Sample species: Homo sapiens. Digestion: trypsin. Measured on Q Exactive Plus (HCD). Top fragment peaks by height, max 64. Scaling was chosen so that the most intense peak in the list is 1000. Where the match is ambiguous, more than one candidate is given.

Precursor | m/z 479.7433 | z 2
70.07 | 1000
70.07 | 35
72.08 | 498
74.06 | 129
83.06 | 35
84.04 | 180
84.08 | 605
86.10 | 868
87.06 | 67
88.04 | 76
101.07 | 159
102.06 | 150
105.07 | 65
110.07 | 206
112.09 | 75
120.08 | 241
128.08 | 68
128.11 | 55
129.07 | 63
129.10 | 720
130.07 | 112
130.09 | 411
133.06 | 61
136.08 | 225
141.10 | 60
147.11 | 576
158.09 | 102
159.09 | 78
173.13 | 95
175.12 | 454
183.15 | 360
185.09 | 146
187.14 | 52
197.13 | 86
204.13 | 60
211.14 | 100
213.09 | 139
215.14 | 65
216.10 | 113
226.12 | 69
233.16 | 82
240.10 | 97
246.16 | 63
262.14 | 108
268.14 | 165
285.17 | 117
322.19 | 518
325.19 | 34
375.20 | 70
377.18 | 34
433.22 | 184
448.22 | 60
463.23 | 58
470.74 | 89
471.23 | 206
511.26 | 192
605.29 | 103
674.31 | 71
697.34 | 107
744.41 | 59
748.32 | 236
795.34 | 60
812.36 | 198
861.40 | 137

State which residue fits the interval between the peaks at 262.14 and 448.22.
Taking the difference yields 186.08, in agreement with tryptophan (W), residue mass 186.08.

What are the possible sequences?
* QRPEWDK 95%

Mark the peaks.
immonium P 70.07, immonium E-H2O 84.04, immonium K-NH3 84.08, immonium D 88.04, a1 101.07, immonium E 102.06, immonium R-NH3 112.09, y1-H2O 129.10, y1-NH3 130.09, y1 147.11, immonium W 159.09, y2 262.14, b2-NH3 268.14, b2 285.17, y3 448.22, parent-H2O++ 470.74, parent-NH3++ 471.23, b4 511.26, y5 674.31, b5 697.34, b6-NH3 795.34, b6 812.36

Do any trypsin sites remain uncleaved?
Missed sites: 0.

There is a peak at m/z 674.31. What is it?
That peak, m/z 674.31, is y5: the last 5 residues (PEWDK), charge 1+.